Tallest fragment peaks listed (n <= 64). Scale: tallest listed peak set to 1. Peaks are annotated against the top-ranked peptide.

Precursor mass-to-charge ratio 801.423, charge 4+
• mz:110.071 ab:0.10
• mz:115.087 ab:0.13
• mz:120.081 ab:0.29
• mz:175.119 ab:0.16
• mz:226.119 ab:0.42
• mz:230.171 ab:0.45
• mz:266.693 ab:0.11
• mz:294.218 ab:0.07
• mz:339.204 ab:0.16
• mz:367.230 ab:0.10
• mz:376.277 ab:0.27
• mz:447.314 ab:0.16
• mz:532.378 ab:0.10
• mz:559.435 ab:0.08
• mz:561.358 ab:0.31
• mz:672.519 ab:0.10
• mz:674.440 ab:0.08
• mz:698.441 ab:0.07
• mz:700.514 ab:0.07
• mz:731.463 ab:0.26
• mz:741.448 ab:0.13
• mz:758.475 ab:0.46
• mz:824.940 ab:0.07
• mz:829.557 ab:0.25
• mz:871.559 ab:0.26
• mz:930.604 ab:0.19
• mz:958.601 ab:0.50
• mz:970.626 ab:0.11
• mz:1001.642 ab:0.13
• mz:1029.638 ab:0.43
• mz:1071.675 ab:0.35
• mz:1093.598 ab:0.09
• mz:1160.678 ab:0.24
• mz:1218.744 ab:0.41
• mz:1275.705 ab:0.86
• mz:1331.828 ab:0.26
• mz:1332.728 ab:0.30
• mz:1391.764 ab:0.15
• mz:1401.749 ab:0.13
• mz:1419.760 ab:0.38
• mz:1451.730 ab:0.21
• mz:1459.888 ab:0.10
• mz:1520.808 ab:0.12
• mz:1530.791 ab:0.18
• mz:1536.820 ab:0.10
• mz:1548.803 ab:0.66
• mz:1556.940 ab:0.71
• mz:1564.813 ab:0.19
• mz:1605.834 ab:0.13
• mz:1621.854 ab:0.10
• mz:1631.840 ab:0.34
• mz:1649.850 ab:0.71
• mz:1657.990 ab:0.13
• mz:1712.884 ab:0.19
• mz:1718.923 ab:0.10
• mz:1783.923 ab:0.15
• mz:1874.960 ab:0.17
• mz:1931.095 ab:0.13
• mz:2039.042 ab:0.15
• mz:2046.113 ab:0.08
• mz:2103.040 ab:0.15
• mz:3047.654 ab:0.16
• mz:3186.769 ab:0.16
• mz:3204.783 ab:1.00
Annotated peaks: 376.277 -> y1 | 447.314 -> y2 | 561.358 -> y3 | 674.440 -> y4 | 731.463 -> y5 | 367.230 -> b1 | 1093.598 -> b8 | 1451.730 -> b11 | 1564.813 -> b12 | 1621.854 -> y14-NH3 | 1718.923 -> b14-CH4SO | 1536.820 -> a12 | 110.071 -> H immonium | 120.081 -> F immonium | 230.171 -> intact tag
Candidates, best first:
#1 (tmt)-HLVGGERDPM(ox)NLFAFGDVDGVGINAK(tmt) (fairly high)
Chemical formula: C136[13C]8H226N36[15N]2O42S
Bonds covered: 9 of 25
Protein match: NHL repeat-containing protein 2 (NHLRC2, Q8NBF2)
Protein positions: 448-473
Species: Homo sapiens
Precursor neutral mass: 3201.663 Da
Residues whose order the peaks leave open: L2-D8, P9-N11, F13-V21

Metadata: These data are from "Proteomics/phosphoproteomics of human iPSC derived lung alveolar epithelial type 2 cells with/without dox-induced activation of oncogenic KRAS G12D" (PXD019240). The specimen is from Homo sapiens. Experimental condition: strain: iPSC line with NKX2-1 GFP and SFTPC tdTomato reporters; material: iPSC-derived alveolar epithelial type 2 cells; genotype: doxycycline-inducible KRAS G12D in AAVS1; extract: whole proteome; tmt mix: doxycycline vs vehicle. The peptides result from digestion with trypsin. Spectra from Q Exactive HF-X. Charge deconvolution was applied to those fragments whose charge was readable.